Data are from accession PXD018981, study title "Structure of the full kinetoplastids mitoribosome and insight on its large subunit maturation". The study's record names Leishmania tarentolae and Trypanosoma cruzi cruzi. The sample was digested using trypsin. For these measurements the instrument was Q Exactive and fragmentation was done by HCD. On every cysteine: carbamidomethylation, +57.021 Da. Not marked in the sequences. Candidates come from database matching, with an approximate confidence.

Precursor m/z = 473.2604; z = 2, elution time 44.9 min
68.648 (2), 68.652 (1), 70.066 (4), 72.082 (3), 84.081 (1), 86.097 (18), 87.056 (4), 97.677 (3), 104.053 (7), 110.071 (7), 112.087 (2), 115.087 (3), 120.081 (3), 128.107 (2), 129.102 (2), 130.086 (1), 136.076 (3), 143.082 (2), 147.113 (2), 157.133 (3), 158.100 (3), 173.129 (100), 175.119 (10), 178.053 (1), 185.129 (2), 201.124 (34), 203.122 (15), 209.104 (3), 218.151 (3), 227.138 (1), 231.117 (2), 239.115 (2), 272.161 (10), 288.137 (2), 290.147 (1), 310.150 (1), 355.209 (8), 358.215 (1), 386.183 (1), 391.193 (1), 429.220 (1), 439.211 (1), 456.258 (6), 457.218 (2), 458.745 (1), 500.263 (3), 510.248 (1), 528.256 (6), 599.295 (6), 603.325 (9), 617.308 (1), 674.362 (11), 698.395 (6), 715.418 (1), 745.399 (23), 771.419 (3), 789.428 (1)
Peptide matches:
1. SLAAFTHAK, probability 0.99
Modified residues: none
Formula: C43H68N12O12
Calculated mass: 944.5080 Da
Mass error: -1.8 ppm
Protein: DUF4139 domain-containing protein (LtaPh_2922300, A0A640KLL7)
Protein positions: 449-457
Precursor neutral mass: 944.506 Da
Residues whose order the peaks leave open: S1-L2
Assignments: a2 = 173.129, b2 = 201.124, y7 = 745.399, immonium L/I = 86.097, y6 = 674.362, b3 = 272.161, y5 = 603.325, y3 = 355.209, immonium H = 110.071, y4 = 456.258, y2 = 218.151, AA-CO internal = 115.087, HA internal = 209.104, LA-CO internal = 157.133, immonium F = 120.081, AA internal = 143.082, y1-H2O = 129.102, LA internal = 185.129, AFTH internal = 457.218, TH internal = 239.115, y1 = 147.113, immonium K-NH3 = 84.081, THA internal = 310.150, y1-NH3 = 130.086, FTH internal = 386.183